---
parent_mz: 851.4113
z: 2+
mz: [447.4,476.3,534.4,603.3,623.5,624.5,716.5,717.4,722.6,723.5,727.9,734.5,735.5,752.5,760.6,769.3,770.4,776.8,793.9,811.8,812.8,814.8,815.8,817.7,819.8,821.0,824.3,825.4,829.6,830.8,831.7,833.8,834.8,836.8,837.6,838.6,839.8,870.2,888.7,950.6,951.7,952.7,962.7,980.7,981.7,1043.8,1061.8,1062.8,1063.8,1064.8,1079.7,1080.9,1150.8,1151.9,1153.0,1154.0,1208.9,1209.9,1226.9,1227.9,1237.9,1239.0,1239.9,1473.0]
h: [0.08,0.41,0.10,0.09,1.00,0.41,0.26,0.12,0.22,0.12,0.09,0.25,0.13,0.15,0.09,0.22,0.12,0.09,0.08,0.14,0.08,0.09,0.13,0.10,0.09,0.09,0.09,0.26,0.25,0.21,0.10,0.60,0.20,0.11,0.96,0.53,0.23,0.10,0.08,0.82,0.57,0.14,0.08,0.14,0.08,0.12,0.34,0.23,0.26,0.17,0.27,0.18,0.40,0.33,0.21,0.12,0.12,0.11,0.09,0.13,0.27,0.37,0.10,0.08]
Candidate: ETSFSSLLDVFWDR
Chance of being right: 0.99
Modified residues: none
Molecular formula: C78H112N18O25
Share of listed intensity explained: 61%
Backbone bonds with an ion: 8 of 13
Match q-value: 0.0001
Precursor neutral mass: 1700.808 Da
Residues whose order the peaks leave open: E1-F4, W12-R14
Fragment annotation: y3 476.3, y4 623.5, y5 722.6, y6 837.6, y7 950.6, y8 1063.8, y9 1150.8, y10 1237.9, b7 752.5, b9 980.7, b10 1079.7, b11 1226.9, b4-H2O 447.4, b5-H2O 534.4, b7-H2O 734.5, b9-H2O 962.7, b10-H2O 1061.8, y4 isotope 624.5, y5 isotope 723.5, b7-H2O isotope 735.5, y6 isotope 838.6, y7 isotope 951.7, b9 isotope 981.7, b10-H2O isotope 1062.8, y8 isotope 1064.8, b10 isotope 1080.9, y9 isotope 1151.9

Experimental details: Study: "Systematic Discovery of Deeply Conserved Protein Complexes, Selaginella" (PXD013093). Source organism: Selaginella moellendorffii. The proteins underwent trypsin digestion. Mass spectrometer: Orbitrap Fusion Lumos. Fragment tolerance: 0.5 m/z.